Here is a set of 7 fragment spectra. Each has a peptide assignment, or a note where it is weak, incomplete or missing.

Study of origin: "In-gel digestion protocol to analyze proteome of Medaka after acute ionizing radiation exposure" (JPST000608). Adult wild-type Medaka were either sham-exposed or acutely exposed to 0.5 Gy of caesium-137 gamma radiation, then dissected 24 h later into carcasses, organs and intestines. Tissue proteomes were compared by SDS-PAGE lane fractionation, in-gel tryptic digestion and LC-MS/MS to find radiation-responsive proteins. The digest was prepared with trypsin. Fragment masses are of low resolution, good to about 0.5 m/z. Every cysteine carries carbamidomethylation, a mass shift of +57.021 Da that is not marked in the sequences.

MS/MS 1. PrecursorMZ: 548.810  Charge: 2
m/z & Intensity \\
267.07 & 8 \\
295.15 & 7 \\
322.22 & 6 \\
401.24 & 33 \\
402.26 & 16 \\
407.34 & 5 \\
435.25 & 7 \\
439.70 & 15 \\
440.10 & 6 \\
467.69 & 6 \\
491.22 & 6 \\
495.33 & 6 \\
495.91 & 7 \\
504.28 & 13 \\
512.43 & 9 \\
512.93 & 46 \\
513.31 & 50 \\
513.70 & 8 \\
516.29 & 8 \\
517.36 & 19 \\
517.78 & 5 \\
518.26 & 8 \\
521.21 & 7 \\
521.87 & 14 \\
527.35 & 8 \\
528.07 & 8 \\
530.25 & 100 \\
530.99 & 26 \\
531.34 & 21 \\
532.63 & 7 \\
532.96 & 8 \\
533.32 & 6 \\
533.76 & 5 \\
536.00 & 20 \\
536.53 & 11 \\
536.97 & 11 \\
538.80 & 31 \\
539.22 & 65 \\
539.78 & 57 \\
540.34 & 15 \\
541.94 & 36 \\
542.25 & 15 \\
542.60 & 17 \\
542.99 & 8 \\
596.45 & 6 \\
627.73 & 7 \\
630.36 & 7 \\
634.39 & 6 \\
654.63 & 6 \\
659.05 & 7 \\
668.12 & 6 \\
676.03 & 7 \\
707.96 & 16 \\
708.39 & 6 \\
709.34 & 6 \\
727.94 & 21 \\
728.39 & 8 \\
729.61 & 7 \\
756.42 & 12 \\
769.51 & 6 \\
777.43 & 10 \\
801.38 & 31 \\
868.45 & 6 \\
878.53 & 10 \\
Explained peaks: 439.70 = y7^2 | 517.36 = y4 | 539.78 = precursor-18^2 | 630.36 = y5 | 777.43 = y6 | 878.53 = y7
ID: FATFIDKVR
Confidence: fair, 75%
Lower-ranked matches: n/a

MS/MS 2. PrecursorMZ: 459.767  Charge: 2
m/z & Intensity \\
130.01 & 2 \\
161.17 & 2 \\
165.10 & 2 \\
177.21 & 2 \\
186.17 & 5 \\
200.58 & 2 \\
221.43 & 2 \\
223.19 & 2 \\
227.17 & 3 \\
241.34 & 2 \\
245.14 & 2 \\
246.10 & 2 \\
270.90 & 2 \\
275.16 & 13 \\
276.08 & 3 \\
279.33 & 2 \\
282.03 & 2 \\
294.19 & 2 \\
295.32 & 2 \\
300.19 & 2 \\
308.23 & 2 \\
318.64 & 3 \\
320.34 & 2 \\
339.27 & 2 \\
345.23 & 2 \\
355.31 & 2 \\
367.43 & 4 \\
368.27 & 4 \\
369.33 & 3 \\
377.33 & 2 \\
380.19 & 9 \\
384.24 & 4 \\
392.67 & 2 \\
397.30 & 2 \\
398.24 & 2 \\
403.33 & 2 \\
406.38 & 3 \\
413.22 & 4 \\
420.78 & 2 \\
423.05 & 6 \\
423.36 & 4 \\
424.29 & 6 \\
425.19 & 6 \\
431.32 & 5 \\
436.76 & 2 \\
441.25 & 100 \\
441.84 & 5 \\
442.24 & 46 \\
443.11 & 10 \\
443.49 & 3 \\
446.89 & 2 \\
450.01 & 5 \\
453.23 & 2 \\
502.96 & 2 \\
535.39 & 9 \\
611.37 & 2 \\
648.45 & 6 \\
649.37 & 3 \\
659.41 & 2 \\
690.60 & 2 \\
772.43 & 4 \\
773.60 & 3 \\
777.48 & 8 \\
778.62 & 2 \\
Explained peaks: 300.19 = y3-17 | 380.19 = y7-18^2 | 384.24 = b3 | 535.39 = y5 | 648.45 = y6 | 659.41 = b6 | 772.43 = b7 | 777.48 = y7 | 778.62 = y7+i
ID: [+42.0106]-VELFAGLK
Confidence: fair, 70%
Lower-ranked matches: n/a

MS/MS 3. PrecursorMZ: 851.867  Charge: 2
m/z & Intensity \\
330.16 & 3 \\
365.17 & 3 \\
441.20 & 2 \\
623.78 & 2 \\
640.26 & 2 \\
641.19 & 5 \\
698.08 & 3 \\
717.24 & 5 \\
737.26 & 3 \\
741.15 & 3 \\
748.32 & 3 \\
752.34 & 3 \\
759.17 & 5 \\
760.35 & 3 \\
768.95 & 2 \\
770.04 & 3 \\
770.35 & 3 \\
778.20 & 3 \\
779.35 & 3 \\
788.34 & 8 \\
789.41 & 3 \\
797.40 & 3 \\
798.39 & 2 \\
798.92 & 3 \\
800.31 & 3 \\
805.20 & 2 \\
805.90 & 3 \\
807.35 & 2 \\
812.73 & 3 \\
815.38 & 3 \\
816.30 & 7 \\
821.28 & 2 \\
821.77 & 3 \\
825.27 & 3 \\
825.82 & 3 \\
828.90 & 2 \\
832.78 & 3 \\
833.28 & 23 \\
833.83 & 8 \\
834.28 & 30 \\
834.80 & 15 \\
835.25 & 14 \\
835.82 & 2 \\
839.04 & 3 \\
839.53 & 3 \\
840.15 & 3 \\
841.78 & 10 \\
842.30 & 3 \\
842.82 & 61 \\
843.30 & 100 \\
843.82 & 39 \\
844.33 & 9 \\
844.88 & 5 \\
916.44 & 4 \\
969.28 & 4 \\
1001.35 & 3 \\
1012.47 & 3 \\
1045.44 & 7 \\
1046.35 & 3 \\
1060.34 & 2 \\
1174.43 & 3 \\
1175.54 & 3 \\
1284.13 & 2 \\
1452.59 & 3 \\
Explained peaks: 365.17 = y3 | 441.20 = b4-17 | 640.26 = b6-18 | 641.19 = b6-17 | 717.24 = y6 | 752.34 = y13^2 | 788.34 = y7 | 789.41 = y7+i | 843.30 = precursor-18^2 | 916.44 = y8 | 969.28 = b9-17 | 1045.44 = y9 | 1046.35 = y9+i | 1174.43 = y10 | 1452.59 = b13-17
ID: QAEEAEEQANTHMSK
Confidence: firm, 99%
Lower-ranked matches: n/a
Formula: C67H107N21O29S; Calculated mass: 1701.7264 Da; Intensity explained: 32%; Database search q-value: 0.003; Residues whose order the peaks leave open: Q1-A2, E3-A5, N10-H12, M13-K15

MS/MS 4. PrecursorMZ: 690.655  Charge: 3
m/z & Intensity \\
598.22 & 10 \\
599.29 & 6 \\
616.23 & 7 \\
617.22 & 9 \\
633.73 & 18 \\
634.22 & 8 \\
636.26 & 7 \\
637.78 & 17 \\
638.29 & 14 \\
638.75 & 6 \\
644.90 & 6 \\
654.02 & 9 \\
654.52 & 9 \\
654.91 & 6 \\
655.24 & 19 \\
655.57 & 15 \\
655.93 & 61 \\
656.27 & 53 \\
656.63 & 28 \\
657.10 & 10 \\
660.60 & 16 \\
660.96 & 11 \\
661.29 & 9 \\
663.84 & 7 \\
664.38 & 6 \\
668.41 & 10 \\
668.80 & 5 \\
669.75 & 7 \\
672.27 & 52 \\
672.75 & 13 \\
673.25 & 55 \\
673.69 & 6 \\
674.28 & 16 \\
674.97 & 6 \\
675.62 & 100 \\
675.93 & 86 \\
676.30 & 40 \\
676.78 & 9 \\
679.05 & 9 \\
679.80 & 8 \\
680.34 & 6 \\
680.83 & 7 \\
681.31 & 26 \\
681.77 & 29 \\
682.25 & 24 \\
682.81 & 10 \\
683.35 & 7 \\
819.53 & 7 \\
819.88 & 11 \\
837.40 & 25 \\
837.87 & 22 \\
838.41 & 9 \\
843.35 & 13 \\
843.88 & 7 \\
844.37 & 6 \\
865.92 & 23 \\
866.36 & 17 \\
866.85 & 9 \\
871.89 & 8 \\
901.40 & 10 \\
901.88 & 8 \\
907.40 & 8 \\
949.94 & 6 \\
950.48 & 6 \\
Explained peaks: no assignments
ID: not identified

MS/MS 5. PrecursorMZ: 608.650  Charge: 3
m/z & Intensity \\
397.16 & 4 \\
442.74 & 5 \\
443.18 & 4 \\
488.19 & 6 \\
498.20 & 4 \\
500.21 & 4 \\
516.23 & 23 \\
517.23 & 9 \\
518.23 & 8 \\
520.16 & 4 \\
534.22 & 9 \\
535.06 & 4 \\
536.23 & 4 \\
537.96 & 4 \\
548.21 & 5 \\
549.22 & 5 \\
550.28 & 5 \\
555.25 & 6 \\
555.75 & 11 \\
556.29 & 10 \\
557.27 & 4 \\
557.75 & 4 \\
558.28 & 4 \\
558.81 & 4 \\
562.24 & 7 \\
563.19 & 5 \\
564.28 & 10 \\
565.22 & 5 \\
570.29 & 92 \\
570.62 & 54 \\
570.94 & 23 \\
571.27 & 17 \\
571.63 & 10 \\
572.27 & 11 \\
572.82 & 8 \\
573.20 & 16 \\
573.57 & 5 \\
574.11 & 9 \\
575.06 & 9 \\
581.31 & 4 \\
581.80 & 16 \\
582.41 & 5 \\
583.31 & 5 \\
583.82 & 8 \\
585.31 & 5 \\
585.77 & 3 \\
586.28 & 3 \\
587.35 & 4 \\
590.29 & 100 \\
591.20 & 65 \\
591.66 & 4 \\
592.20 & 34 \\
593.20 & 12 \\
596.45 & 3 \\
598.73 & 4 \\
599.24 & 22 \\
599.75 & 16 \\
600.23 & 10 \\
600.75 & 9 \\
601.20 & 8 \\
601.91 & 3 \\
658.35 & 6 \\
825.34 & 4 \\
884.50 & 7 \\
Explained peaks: 570.62 = y15^3 | 587.35 = y5 | 884.50 = y8
ID: DPCERPGKPEAVIVTR
Confidence: tentative, 55%
Lower-ranked matches: n/a

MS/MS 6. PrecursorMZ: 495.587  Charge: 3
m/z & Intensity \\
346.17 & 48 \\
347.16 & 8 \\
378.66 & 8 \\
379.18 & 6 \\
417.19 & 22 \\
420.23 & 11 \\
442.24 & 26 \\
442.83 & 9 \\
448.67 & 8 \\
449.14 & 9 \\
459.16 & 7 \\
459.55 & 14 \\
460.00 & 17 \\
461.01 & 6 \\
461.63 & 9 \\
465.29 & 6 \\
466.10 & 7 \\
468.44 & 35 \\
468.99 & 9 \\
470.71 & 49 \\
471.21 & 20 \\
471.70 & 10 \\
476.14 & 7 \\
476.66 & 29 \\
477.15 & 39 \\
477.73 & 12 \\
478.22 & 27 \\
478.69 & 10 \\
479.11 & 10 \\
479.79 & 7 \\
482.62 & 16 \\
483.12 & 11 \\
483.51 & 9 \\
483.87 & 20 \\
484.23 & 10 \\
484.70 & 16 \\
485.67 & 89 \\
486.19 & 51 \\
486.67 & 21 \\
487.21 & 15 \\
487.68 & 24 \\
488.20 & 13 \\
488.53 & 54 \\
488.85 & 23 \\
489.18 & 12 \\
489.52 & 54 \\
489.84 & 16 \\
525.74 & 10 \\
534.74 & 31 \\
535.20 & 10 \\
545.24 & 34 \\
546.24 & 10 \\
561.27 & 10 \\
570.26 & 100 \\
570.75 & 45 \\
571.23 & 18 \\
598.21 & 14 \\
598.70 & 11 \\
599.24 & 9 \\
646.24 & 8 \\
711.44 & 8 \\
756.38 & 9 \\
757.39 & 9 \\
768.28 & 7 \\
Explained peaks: 346.17 = y3 | 417.19 = y4 | 420.23 = b9^2 | 470.71 = b10^2 | 488.53 = y5 | 489.52 = precursor-18^3 | 534.74 = b12^2 | 545.24 = y6 | 546.24 = y6+i | 570.26 = b13^2 | 598.21 = b6 | 646.24 = y7 | 711.44 = b7 | 768.28 = b8
ID: RGPTGEIGATGAAGNR
Confidence: firm, 98%
Lower-ranked matches: n/a
Formula: C59H101N23O22; Calculated mass: 1483.7492 Da; Intensity explained: 35%; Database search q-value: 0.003; Residues whose order the peaks leave open: R1-E6, G14-R16

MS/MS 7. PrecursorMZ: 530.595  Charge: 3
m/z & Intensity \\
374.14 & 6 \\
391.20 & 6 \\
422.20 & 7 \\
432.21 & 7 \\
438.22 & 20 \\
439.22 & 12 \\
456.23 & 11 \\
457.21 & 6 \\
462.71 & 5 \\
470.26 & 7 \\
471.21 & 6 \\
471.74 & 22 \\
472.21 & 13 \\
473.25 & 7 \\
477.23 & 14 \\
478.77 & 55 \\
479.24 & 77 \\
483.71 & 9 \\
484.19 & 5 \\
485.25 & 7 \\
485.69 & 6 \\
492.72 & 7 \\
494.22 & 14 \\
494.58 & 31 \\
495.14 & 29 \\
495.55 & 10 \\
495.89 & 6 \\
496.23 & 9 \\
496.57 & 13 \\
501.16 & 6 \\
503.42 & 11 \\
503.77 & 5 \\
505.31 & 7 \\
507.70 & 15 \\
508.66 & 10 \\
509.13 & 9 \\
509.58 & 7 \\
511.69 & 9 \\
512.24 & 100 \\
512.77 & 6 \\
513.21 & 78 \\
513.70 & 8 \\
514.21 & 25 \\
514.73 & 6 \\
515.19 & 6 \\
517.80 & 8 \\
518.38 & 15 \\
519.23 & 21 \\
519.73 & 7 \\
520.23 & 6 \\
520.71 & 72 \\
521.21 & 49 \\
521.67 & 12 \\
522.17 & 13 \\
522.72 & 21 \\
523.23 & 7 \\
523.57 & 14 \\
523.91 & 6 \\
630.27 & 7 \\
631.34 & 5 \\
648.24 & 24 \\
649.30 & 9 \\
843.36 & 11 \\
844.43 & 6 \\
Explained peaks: 374.14 = y6^2 | 422.20 = b7^2 | 432.21 = y3 | 471.74 = b8^2 | 501.16 = y4-18 | 519.23 = y4 | 630.27 = y5-18 | 648.24 = y5 | 649.30 = y5+i | 843.36 = b7 | 844.43 = b7+i
ID: VRELESEVESEQR
Confidence: fair, 70%
Lower-ranked matches: n/a